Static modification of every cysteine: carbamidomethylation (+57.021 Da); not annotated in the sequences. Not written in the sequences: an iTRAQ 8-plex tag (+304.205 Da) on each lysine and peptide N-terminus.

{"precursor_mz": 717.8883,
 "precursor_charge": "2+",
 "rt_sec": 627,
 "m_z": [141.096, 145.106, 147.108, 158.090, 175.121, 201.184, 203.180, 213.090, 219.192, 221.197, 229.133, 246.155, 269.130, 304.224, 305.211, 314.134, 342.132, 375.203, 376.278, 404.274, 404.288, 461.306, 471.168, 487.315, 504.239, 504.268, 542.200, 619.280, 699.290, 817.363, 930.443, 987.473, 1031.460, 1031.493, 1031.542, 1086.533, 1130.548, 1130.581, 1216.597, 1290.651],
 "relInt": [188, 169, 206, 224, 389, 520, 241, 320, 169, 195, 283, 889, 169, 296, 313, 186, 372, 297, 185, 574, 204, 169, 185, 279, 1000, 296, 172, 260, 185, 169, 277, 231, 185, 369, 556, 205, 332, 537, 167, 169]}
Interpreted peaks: 175.121 = y1, 246.155 = y2, 375.203 = y3, 504.239 = y4, 619.280 = y5, 817.363 = y7, 930.443 = y8, 1031.493 = y9, 404.274 = b1, 158.090 = y1-NH3, 229.133 = y2-NH3, 699.290 = y6-NH3, 487.315 = b2-H2O, 314.134 = TPD internal, 471.168 = PDEE internal, 305.211 = cleaved tag
Candidate sequences:
- VTLTPDEEAR, probability 0.99
Modified residues: only the fixed ones; Chemical formula: C54[13C]7H103N16[15N]O22; Calculated monoisotopic mass: 1433.7669 Da; Share of listed intensity explained: 48%; Measured neutral mass: 1433.762 Da

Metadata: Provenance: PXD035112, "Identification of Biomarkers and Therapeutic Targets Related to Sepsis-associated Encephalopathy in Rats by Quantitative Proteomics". Sample from Rattus norvegicus. Sample details: strain: Sprague-Dawley; material: whole brain tissue; time: 24 h after surgery; mixed groups: cecal ligation and puncture sepsis and sham surgery. Cleavage enzyme: trypsin. Run on TripleTOF 5600.